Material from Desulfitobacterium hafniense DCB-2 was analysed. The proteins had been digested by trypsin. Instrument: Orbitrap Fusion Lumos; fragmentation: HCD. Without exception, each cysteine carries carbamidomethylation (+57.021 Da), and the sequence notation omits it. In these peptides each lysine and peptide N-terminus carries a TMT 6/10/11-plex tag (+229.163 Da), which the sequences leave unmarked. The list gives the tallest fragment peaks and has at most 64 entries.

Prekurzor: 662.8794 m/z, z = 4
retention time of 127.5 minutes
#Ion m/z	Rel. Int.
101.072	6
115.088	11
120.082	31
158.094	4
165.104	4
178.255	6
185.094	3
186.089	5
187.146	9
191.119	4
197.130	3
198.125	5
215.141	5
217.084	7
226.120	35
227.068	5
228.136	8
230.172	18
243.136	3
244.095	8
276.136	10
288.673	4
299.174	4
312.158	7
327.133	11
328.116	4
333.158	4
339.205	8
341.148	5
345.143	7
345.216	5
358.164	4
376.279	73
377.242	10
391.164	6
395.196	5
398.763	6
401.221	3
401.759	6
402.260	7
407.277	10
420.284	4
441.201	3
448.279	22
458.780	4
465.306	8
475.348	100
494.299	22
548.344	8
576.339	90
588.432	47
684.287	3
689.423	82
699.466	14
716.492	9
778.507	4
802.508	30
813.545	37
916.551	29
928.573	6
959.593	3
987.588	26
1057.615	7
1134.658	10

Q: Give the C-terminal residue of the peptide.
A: Lysine, symbol K.

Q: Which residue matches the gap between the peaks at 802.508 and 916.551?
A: Peak-to-peak difference 114.043; matches asparagine (N), residue mass 114.043.

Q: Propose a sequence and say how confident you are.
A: FAQILNAFQDTIEDPQIVK
Probability: 0.99
Alternatives: none in contention

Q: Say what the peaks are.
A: 101.072 Q immonium, 120.082 F immonium, 158.094 internal NA-CO, 186.089 internal NA, 187.146 internal TI-CO, 197.130 internal TI-H2O, 198.125 internal PQ-CO, 215.141 internal TI, 217.084 internal DT, 226.120 internal PQ, 228.136 internal LN, 230.172 cleaved tag, 243.136 internal IE, 244.095 internal QD, 276.136 internal FQ, 299.174 internal LNA, 327.133 internal QDT-H2O, 333.158 internal NAF, 339.205 internal PQI, 341.148 internal DPQ, 345.143 internal QDT, 358.164 internal IED, 376.279 y1, 377.242 b1, 391.164 internal FQD, 398.763 y5-NH3^2, 407.277 y5^2, 420.284 a2, 448.279 b2, 475.348 y2, 548.344 a3, 576.339 b3, 588.432 y3, 689.423 b4, 699.466 y4-NH3, 716.492 y4, 802.508 b5, 813.545 y5, 916.551 b6, 928.573 y6, 959.593 a7, 987.588 b7, 1057.615 y7, 1134.658 b8

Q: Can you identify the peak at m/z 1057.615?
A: m/z: 1057.615 | Ion: y7 | Description: the last 7 residues (EDPQIVK), charge 1+